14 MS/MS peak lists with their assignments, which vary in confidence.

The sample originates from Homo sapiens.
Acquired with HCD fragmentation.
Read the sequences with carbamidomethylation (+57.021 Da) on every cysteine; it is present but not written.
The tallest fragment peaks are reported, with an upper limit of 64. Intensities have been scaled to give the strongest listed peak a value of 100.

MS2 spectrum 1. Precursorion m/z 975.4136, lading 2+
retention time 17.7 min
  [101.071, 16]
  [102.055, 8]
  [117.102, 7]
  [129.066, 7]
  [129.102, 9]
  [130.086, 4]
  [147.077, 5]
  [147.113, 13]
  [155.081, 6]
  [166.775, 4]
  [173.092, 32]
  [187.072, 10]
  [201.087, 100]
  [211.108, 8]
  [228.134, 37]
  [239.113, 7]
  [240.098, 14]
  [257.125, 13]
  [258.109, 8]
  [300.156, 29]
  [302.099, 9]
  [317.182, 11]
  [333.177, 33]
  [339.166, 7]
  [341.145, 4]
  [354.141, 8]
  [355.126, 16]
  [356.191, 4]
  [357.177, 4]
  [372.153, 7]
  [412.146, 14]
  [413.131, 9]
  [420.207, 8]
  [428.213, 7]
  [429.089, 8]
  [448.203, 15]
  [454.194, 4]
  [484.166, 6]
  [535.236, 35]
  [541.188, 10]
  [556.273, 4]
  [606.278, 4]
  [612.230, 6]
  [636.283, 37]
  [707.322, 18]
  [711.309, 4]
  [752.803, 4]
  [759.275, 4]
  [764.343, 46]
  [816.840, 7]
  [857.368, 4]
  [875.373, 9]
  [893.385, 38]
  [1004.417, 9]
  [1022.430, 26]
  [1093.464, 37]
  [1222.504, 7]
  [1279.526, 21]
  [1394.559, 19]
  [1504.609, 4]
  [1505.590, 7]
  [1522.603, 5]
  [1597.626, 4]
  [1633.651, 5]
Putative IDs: {"AEVQQDGEAEEGATSDGEK": "confident, 99%"}
Theoretical neutral mass: 1948.8134 Da
Cleavages seen: 16 of 18
Neutral mass: 1948.813 Da
Fragment assignments: {"y1+": 147.113, "y3+": 333.177, "y4+": 448.203, "y5+": 535.236, "y6+": 636.283, "y7+": 707.322, "y8+": 764.343, "y9+": 893.385, "y10+": 1022.430, "y11+": 1093.464, "y12+": 1222.504, "y13+": 1279.526, "y14+": 1394.559, "y15+": 1522.603, "y17++": 875.373, "b2+": 201.087, "b3+": 300.156, "b4+": 428.213, "b5+": 556.273, "b8+": 857.368, "y1-H2O+": 129.102, "y1-NH3+": 130.086, "y10-H2O+": 1004.417, "y15-H2O+": 1504.609, "y15-NH3+": 1505.590, "y15-H2O++": 752.803, "y16-NH3+": 1633.651, "y16-H2O++": 816.840, "a2+": 173.092, "internal GA": 129.066, "internal GE": 187.072, "internal VQ": 228.134, "internal GEA-H2O": 240.098, "internal QQ": 257.125, "internal GEA": 258.109, "internal DGE": 302.099, "internal EVQ-H2O": 339.166, "internal VQQ": 356.191, "internal EVQ": 357.177, "internal QQD": 372.153, "immonium Q": 101.071, "immonium E": 102.055}

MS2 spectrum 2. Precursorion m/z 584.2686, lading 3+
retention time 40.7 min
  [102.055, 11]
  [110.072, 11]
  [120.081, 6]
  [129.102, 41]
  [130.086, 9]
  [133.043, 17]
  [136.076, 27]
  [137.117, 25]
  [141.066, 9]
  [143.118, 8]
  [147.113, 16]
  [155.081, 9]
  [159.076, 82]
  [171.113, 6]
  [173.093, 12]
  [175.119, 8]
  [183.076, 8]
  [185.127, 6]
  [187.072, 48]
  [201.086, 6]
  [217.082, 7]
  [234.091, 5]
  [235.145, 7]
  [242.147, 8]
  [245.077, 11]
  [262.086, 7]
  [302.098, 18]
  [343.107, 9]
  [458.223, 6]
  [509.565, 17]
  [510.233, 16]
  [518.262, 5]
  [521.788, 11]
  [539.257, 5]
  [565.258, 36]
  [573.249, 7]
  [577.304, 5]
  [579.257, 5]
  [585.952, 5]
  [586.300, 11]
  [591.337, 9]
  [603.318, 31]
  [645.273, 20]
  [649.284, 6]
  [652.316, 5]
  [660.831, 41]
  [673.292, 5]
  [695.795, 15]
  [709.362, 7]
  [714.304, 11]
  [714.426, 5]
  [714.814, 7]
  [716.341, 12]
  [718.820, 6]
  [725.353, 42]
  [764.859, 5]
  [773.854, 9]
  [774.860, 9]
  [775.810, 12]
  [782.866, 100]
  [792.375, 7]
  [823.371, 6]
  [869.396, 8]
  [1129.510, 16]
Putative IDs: {"DADEDYGRDSGPPTKK": "fairly confident, 90%"}
Theoretical neutral mass: 1749.7806 Da
Cleavages seen: 6 of 15
Neutral mass: 1749.784 Da
Fragment assignments: {"y1+": 147.113, "y10++": 521.788, "y11++": 603.318, "y12++": 660.831, "y13++": 725.353, "y14++": 782.866, "b2+": 187.072, "b3+": 302.098, "y1-H2O+": 129.102, "y1-NH3+": 130.086, "y12-NH3++": 652.316, "y13-H2O++": 716.341, "y14-H2O++": 773.854, "a2+": 159.076, "internal GP": 155.081, "internal DE-CO": 217.082, "internal DE": 245.077, "immonium E": 102.055, "immonium Y": 136.076}

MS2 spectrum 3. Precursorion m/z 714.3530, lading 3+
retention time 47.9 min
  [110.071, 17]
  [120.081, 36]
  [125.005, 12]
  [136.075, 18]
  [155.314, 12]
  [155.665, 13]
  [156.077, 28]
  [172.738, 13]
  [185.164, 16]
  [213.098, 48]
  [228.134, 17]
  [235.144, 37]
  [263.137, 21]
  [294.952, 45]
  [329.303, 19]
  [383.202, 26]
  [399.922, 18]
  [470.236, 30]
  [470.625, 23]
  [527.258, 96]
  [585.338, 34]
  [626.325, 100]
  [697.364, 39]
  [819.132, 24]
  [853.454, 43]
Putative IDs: {"QPGLM[+15.9949]AQMATTAAGVAVGSAVGH": "tentative, 50%", "QPGLMAQM[+15.9949]ATTAAGVAVGSAVGH": "tentative, 40%"}
Positional isomers that this scan does not fully resolve.
Neutral mass: 2140.037 Da
Fragment assignments, taking the likeliest candidate: {"y1+": 156.077, "y2+": 213.098, "y4+": 383.202, "y5+": 470.236, "y6+": 527.258, "y7+": 626.325, "y8+": 697.364, "y10+": 853.454, "internal AGV": 228.134, "immonium H": 110.071}

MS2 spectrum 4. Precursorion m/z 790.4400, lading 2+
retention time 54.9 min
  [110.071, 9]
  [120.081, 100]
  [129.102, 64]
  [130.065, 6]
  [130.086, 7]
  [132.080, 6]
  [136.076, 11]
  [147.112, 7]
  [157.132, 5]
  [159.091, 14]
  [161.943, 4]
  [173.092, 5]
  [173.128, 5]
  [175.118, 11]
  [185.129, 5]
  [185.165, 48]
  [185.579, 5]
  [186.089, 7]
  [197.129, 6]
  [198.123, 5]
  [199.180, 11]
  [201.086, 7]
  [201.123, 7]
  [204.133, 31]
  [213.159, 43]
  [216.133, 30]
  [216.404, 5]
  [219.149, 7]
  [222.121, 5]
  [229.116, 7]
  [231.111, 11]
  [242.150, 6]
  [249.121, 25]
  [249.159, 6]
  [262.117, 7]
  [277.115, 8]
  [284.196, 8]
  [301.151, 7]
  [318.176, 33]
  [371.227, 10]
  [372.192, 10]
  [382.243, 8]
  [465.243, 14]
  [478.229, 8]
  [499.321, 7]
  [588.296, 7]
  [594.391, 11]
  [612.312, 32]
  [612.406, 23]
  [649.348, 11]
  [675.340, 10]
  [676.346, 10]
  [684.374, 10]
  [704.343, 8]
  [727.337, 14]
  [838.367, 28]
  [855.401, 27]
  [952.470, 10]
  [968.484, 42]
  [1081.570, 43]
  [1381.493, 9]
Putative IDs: {"KIQ[+0.9840]KLLQDFFNGK": "confident, 99%"}
Theoretical neutral mass: 1578.8770 Da
Cleavages seen: 10 of 12
Neutral mass: 1578.865 Da
Fragment assignments: {"y1+": 147.112, "y2+": 204.133, "y3+": 318.176, "y4+": 465.243, "y5+": 612.312, "y6+": 727.337, "y7+": 855.401, "y8+": 968.484, "y9+": 1081.570, "b3+": 371.227, "b4+": 499.321, "b5+": 612.406, "y1-H2O+": 129.102, "y1-NH3+": 130.086, "y3-NH3+": 301.151, "y7-NH3+": 838.367, "b5-H2O+": 594.391, "internal LQ": 242.150, "internal FN": 262.117, "immonium F": 120.081}

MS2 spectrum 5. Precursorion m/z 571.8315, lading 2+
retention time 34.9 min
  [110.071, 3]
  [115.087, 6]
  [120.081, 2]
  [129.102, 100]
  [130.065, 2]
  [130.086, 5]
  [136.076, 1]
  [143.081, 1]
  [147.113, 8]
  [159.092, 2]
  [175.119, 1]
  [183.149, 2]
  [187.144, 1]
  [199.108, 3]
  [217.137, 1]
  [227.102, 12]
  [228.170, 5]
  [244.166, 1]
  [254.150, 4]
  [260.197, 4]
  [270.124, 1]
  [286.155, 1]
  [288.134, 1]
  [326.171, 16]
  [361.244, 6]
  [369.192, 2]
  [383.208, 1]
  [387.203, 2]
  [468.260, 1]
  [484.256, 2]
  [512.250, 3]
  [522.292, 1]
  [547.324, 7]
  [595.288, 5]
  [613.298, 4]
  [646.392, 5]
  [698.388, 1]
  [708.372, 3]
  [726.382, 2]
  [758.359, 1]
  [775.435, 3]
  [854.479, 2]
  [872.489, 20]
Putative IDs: {"[+43.0058]-VKPEVWTLK": "confident, 99%"}
Theoretical neutral mass: 1141.6495 Da
Cleavages seen: 8 of 8
Neutral mass: 1141.648 Da
Fragment assignments: {"y1+": 147.113, "y2+": 260.197, "y3+": 361.244, "y4+": 547.324, "y5+": 646.392, "y6+": 775.435, "y7+": 872.489, "b1+": 143.081, "y1-H2O+": 129.102, "y1-NH3+": 130.086, "y7-H2O+": 854.479, "b2-NH3+": 254.150, "a1+": 115.087, "internal PEV": 326.171, "internal VWT-H2O": 369.192, "internal VWT": 387.203, "internal PEVW": 512.250, "internal PEVWT": 613.298, "internal PEVWTL": 726.382, "immonium W": 159.092}

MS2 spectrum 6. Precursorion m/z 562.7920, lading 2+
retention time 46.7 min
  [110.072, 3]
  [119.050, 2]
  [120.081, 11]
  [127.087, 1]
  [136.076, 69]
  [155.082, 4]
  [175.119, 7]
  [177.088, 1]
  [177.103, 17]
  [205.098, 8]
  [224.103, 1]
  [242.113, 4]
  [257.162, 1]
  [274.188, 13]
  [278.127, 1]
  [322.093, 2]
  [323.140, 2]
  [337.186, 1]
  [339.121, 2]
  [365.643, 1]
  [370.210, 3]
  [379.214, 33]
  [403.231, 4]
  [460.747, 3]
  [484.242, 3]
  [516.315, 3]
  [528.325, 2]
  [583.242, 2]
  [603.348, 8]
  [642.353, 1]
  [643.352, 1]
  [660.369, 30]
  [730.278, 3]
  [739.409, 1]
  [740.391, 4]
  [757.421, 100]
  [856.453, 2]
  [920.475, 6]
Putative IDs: {"GFYPGSIEVR": "confident, 99%"}
Theoretical neutral mass: 1123.5662 Da
Cleavages seen: 8 of 9
Neutral mass: 1123.569 Da
Fragment assignments: {"y1+": 175.119, "y2+": 274.188, "y3+": 403.231, "y4+": 516.315, "y5+": 603.348, "y6+": 660.369, "y7+": 757.421, "y7++": 379.214, "y8++": 460.747, "b2+": 205.098, "y2-NH3+": 257.162, "y6-H2O+": 642.353, "y7-H2O+": 739.409, "y7-NH3+": 740.391, "y7-H2O++": 370.210, "a2+": 177.103, "internal PG-CO": 127.087, "internal PG": 155.082, "internal PGS-H2O": 224.103, "internal PGS": 242.113, "internal PGSIE": 484.242, "immonium F": 120.081, "immonium Y": 136.076}

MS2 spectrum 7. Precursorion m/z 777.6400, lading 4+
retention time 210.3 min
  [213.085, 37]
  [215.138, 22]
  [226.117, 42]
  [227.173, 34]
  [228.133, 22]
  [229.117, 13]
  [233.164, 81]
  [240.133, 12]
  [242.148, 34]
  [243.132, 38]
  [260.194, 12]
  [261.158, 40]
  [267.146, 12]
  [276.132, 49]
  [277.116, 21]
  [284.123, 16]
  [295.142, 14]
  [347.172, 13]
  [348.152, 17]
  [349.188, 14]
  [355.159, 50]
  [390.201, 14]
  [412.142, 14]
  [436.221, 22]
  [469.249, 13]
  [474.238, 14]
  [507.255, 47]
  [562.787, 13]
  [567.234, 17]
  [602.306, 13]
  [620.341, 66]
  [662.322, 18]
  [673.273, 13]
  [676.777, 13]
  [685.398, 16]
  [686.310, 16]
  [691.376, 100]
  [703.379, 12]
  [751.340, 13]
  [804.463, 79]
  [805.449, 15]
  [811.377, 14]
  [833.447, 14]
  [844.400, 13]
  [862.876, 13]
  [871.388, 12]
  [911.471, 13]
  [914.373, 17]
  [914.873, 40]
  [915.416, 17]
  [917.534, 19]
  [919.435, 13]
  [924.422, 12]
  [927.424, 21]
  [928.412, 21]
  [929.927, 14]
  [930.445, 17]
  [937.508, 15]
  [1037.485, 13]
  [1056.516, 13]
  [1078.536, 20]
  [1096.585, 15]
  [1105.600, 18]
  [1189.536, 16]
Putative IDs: {"IFEAN[+0.9840]DLFENTNHTQVQSTLLALASMAK": "doubtful, 20%", "IFEANDLFENTN[+0.9840]HTQVQSTLLALASMAK": "doubtful, 20%", "IFEANDLFEN[+0.9840]TNHTQVQSTLLALASMAK": "doubtful, 20%", "IFEANDLFENTNHTQVQ[+0.9840]STLLALASMAK": "doubtful, 15%"}
Positional isomers that this scan does not fully resolve.
Neutral mass: 3106.531 Da
Fragment assignments, taking the likeliest candidate: {"y3+": 349.188, "y4+": 436.221, "y5+": 507.255, "y6+": 620.341, "y7+": 691.376, "y8+": 804.463, "y9+": 917.534, "b2+": 261.158, "b3+": 390.201, "b6-H2O+": 673.273, "a2+": 233.164, "internal FEA": 348.152}

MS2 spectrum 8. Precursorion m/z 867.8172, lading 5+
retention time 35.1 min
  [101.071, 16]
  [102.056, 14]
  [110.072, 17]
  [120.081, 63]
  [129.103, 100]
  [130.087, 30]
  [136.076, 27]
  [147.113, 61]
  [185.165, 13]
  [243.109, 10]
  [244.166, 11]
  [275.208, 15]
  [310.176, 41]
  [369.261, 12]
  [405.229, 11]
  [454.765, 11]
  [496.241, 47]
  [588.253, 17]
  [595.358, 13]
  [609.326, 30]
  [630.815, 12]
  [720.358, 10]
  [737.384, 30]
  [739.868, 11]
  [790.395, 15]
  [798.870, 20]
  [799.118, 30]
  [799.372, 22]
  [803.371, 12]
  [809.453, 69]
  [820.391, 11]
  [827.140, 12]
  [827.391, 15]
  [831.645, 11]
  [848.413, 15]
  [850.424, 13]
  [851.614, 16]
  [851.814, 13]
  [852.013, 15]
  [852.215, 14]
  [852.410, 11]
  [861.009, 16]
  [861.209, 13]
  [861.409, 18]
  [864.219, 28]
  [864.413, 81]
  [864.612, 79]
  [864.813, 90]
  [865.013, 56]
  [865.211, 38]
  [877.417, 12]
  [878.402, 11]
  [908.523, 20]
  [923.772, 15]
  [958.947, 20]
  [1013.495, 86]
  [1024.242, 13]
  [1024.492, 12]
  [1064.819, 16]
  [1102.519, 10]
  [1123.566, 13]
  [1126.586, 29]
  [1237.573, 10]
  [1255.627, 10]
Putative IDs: {"ECYAKVFDEFKPLVEEPQNLIKQNCELFEQLGEYK": "tentative, 60%"}
Neutral mass: 4334.050 Da
Fragment assignments: {"y1+": 147.113, "y2+": 310.176, "y4+": 496.241, "y5+": 609.326, "y6+": 737.384, "y8+": 1013.495, "y9+": 1126.586, "y10+": 1255.627, "y1-H2O+": 129.103, "y1-NH3+": 130.087, "y6-NH3+": 720.358, "y7-H2O+": 848.413, "a1+": 102.056, "prec-H2O^5": 864.219, "immonium Q": 101.071, "immonium F": 120.081, "immonium Y": 136.076, "prec-H2O^5 M+1": 864.413, "prec-H2O^5 M+2": 864.612, "prec-H2O^5 M+3": 864.813}

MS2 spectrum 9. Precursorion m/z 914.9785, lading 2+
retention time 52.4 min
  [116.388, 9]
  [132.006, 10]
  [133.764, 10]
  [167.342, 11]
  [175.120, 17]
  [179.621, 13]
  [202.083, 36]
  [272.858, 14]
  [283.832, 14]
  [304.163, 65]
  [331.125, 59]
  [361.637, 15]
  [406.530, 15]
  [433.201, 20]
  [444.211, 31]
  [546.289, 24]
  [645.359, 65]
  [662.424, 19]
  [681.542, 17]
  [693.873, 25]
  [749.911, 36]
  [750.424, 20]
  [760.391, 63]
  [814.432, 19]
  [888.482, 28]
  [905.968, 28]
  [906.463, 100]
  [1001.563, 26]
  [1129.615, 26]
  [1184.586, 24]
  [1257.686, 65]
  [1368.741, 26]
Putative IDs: {"NSELQQQLKDVLEER": "confident, 99%"}
Theoretical neutral mass: 1827.9327 Da
Cleavages seen: 13 of 14
Neutral mass: 1827.942 Da
Fragment assignments: {"y1+": 175.120, "y2+": 304.163, "y3+": 433.201, "y4+": 546.289, "y5+": 645.359, "y6+": 760.391, "y7+": 888.482, "y8+": 1001.563, "y9+": 1129.615, "y10+": 1257.686, "y12++": 749.911, "y13++": 814.432, "b2+": 202.083, "b3+": 331.125, "b4+": 444.211, "b10+": 1184.586, "prec-H2O++": 905.968, "prec-NH3++": 906.463}

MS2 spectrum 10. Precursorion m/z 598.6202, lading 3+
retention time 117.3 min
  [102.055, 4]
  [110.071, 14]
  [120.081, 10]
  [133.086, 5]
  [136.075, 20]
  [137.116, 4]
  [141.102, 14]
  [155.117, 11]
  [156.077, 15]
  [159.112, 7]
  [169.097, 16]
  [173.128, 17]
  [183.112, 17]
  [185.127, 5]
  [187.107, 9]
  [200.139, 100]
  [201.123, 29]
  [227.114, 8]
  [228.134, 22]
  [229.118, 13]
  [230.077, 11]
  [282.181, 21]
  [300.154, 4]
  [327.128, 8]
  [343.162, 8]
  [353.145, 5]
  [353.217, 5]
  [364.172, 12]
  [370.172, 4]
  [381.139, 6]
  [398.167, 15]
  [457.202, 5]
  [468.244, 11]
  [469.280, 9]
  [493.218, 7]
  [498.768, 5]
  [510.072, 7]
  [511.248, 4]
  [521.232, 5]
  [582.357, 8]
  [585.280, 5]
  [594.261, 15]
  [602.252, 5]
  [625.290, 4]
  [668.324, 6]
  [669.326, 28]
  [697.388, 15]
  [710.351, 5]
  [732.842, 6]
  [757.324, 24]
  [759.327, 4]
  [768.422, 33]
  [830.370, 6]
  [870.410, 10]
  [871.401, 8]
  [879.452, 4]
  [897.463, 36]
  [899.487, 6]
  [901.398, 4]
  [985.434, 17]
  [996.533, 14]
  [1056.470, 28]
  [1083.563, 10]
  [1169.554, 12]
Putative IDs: {"NIDNPALADIYTEHAH": "confident, 99%"}
Theoretical neutral mass: 1792.8380 Da
Cleavages seen: 13 of 15
Neutral mass: 1792.839 Da
Fragment assignments: {"y1+": 156.077, "y2+": 227.114, "y3+": 364.172, "y4+": 493.218, "y5+": 594.261, "y6+": 757.324, "y7+": 870.410, "y8+": 985.434, "y9+": 1056.470, "y10+": 1169.554, "y10++": 585.280, "y12++": 669.326, "b2+": 228.134, "b3+": 343.162, "b4+": 457.202, "b6+": 625.290, "a2+": 200.139, "internal PA-CO": 141.102, "internal PA": 169.097, "internal AL": 185.127, "internal ID-CO": 201.123, "internal ID": 229.118, "internal DN": 230.077, "internal PAL": 282.181, "internal LAD": 300.154, "internal DNP": 327.128, "internal PALA": 353.217, "internal DNPA": 398.167, "internal PALAD": 468.244, "immonium E": 102.055, "immonium H": 110.071, "immonium Y": 136.075}

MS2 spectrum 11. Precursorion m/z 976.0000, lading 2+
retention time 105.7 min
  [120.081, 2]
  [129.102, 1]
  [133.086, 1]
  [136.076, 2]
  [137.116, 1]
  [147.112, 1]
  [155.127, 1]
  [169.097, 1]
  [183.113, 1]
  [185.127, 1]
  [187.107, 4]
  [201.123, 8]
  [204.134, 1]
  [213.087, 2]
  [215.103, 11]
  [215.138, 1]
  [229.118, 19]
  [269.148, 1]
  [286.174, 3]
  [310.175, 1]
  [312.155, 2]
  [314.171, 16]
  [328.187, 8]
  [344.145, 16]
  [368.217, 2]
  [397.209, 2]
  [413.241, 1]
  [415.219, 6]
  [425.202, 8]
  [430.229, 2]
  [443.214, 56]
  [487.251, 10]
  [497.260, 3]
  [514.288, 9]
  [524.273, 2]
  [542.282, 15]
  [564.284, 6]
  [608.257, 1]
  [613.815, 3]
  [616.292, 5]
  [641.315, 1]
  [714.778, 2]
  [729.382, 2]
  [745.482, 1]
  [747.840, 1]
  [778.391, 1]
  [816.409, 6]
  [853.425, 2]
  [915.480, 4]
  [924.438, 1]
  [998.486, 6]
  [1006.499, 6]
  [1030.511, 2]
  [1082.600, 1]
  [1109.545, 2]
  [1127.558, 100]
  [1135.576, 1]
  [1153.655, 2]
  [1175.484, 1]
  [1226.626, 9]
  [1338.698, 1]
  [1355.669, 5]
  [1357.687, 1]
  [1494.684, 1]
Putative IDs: {"GPKVDVEVPDVSLEGPEGK": "confident, 98%"}
Theoretical neutral mass: 1949.9946 Da
Cleavages seen: 12 of 18
Neutral mass: 1949.985 Da
Fragment assignments: {"y1+": 147.112, "y2+": 204.134, "y4+": 430.229, "y5+": 487.251, "y6+": 616.292, "y7+": 729.382, "y8+": 816.409, "y9+": 915.480, "y10+": 1030.511, "y11+": 1127.558, "y11++": 564.284, "y12+": 1226.626, "y12++": 613.815, "y13+": 1355.669, "y1-H2O+": 129.102, "y2-NH3+": 187.107, "y11-H2O+": 1109.545, "internal SL-H2O": 183.113, "internal SL": 201.123, "internal PD": 213.087, "internal VD": 215.103, "internal VE": 229.118, "internal VEV-H2O": 310.175, "internal VPD": 312.155, "internal VDV": 314.171, "internal VEV": 328.187, "internal DVE": 344.145, "internal LEGP": 397.209, "internal DVSL": 415.219, "internal VDVE": 443.214, "internal PDVSLE": 641.315}

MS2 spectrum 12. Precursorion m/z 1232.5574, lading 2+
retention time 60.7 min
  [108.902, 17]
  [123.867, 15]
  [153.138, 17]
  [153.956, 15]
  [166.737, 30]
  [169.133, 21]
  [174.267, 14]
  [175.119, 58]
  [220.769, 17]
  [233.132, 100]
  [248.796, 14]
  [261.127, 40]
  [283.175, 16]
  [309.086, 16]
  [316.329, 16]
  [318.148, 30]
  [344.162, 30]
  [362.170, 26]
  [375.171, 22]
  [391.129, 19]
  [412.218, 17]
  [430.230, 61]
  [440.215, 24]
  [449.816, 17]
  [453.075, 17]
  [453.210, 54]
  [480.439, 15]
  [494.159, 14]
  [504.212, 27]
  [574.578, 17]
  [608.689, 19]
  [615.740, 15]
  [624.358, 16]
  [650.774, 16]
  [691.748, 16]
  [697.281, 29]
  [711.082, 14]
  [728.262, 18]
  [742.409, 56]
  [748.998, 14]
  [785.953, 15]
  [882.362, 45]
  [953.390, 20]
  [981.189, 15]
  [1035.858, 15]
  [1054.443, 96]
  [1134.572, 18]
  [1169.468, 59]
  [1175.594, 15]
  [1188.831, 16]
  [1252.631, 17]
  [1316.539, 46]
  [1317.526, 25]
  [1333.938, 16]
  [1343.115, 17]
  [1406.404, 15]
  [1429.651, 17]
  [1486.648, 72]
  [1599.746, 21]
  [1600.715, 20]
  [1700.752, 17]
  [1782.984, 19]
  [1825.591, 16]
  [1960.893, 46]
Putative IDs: {"M[+15.9949]IGGEPYTLGLFDTAGQEDYDR": "confident, 99%"}
Theoretical neutral mass: 2463.0900 Da
Cleavages seen: 14 of 21
Neutral mass: 2463.100 Da
Fragment assignments: {"y1+": 175.119, "y3+": 453.210, "y5+": 697.281, "y7+": 882.362, "y8+": 953.390, "y9+": 1054.443, "y10+": 1169.468, "y11+": 1316.539, "y13+": 1486.648, "y14+": 1599.746, "y17+": 1960.893, "b2+": 261.127, "b3+": 318.148, "b4+": 375.171, "b5+": 504.212, "b5-CH4SO+": 440.215, "a2+": 233.132, "internal PYT-H2O": 344.162, "internal PYT": 362.170}

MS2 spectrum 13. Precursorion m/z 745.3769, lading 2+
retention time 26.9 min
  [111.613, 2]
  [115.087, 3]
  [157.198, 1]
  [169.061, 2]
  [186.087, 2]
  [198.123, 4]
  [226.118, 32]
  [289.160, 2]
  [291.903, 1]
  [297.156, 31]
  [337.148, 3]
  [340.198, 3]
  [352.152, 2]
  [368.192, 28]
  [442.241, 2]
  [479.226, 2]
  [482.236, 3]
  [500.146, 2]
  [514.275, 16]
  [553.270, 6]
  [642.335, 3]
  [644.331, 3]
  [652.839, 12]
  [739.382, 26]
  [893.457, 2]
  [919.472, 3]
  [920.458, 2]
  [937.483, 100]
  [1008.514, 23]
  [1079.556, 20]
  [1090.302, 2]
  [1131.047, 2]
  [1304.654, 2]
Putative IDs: {"GQPQAAPTPGAPQNR": "confident, 99%"}
Theoretical neutral mass: 1488.7433 Da
Cleavages seen: 8 of 14
Neutral mass: 1488.739 Da
Fragment assignments: {"y2+": 289.160, "y4+": 514.275, "y6+": 642.335, "y7+": 739.382, "y9+": 937.483, "y10+": 1008.514, "y11+": 1079.556, "y13+": 1304.654, "y13++": 652.839, "b2+": 186.087, "b5+": 482.236, "b6+": 553.270, "y9-H2O+": 919.472, "y9-NH3+": 920.458, "y13-NH3++": 644.331, "b2-NH3+": 169.061, "internal QP-CO": 198.123, "internal QP": 226.118, "internal PQA": 297.156, "internal PQAA": 368.192}

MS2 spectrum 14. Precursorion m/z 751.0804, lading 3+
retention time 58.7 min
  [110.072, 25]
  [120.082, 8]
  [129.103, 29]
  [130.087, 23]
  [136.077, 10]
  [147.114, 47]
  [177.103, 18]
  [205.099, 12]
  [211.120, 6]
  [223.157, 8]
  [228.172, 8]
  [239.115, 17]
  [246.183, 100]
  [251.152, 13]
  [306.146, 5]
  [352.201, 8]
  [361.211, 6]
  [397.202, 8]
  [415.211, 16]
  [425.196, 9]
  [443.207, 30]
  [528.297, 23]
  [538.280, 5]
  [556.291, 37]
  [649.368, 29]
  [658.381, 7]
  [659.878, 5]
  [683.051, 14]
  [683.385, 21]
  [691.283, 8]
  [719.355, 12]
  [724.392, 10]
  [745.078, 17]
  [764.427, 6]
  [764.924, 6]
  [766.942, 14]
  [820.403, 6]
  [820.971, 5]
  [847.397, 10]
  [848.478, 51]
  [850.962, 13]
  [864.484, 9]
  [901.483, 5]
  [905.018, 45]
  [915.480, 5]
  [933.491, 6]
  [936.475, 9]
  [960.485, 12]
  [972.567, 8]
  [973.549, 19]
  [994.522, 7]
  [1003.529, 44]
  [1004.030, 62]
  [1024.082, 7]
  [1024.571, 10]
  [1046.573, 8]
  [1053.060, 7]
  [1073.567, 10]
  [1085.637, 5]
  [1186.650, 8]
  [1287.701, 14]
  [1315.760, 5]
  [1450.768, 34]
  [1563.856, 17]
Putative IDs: {"GFTHLYTLILRPDLSYDVK": "confident, 99%"}
Theoretical neutral mass: 2250.2049 Da
Cleavages seen: 15 of 18
Neutral mass: 2250.219 Da
Fragment assignments: {"y1+": 147.114, "y2+": 246.183, "y3+": 361.211, "y6+": 724.392, "y8+": 936.475, "y11++": 659.878, "y13++": 766.942, "y14++": 848.478, "y15++": 905.018, "y16++": 973.549, "y16+++": 649.368, "y17+++": 683.051, "b2+": 205.099, "b3+": 306.146, "b4+": 443.207, "b5+": 556.291, "b6+": 719.355, "b7+": 820.403, "b8+": 933.491, "b9+": 1046.573, "b11+": 1315.760, "b11++": 658.381, "b13++": 764.427, "b14++": 820.971, "b15++": 864.484, "b17++": 1003.529, "b18++": 1053.060, "y1-H2O+": 129.103, "y1-NH3+": 130.087, "y2-H2O+": 228.172, "b4-H2O+": 425.196, "b5-H2O+": 538.280, "b8-H2O+": 915.480, "b17-H2O++": 994.522, "a2+": 177.103, "a4+": 415.211, "a5+": 528.297, "prec-H2O+++": 745.078, "internal TH-CO": 211.120, "internal HL-CO": 223.157, "internal TH": 239.115, "internal HL": 251.152, "internal THL": 352.201, "immonium H": 110.072, "immonium F": 120.082, "immonium Y": 136.077, "y17+++ M+1": 683.385, "b13++ M+1": 764.924, "b17++ M+1": 1004.030}